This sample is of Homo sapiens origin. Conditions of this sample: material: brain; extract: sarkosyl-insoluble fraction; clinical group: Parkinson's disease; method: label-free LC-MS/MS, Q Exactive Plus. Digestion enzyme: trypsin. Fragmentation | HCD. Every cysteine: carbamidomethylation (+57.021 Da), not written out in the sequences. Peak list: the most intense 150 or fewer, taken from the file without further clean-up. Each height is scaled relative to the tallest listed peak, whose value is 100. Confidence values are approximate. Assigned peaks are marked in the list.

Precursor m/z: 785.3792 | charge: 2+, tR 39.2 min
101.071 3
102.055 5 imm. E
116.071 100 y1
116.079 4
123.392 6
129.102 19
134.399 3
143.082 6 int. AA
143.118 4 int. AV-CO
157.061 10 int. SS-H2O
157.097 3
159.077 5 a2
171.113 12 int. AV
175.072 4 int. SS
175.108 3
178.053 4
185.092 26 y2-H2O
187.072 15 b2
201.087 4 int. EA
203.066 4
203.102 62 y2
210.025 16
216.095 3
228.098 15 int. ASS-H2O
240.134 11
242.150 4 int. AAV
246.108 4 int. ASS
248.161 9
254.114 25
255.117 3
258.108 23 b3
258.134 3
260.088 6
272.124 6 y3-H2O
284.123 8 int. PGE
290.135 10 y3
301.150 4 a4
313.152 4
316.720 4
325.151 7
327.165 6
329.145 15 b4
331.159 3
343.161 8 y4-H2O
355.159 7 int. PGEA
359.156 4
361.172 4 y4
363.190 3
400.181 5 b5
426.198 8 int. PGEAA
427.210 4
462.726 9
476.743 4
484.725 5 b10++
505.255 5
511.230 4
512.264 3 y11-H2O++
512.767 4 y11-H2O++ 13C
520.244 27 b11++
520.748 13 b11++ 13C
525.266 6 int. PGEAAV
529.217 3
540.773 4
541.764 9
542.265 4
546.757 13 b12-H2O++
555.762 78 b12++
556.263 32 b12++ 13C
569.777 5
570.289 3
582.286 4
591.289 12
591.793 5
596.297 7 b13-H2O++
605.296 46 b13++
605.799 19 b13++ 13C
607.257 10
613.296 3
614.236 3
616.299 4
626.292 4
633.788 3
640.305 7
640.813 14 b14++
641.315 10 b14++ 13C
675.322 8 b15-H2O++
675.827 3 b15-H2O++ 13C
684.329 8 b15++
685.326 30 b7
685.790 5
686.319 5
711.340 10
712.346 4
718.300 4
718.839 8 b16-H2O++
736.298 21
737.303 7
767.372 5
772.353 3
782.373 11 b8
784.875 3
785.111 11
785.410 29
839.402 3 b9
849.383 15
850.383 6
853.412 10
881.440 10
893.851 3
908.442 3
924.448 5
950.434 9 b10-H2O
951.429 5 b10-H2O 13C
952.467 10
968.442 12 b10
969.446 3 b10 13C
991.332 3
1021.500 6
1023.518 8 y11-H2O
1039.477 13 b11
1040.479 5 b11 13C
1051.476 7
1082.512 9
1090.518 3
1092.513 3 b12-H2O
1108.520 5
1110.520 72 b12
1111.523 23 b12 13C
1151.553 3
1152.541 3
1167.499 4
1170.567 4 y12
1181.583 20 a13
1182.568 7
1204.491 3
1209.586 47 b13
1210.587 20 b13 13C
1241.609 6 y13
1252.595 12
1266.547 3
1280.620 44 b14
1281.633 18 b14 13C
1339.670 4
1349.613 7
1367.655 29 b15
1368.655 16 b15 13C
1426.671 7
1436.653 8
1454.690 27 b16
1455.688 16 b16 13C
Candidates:
1. GEAAAERPGEAAVASSP	99%
Modifications: none
Molecular formula: C64H104N20O26
Calculated monoisotopic mass: 1568.7431 Da
Matched intensity: 68%
Backbone bonds with an ion: 14 of 16
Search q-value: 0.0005
Source protein: Myristoylated alanine-rich C-kinase substrate (MARCKS, P29966)
Position in protein: 12-28
Organism: Homo sapiens
Precursor neutral mass: 1568.744 Da
Termini: one end was not made by the enzyme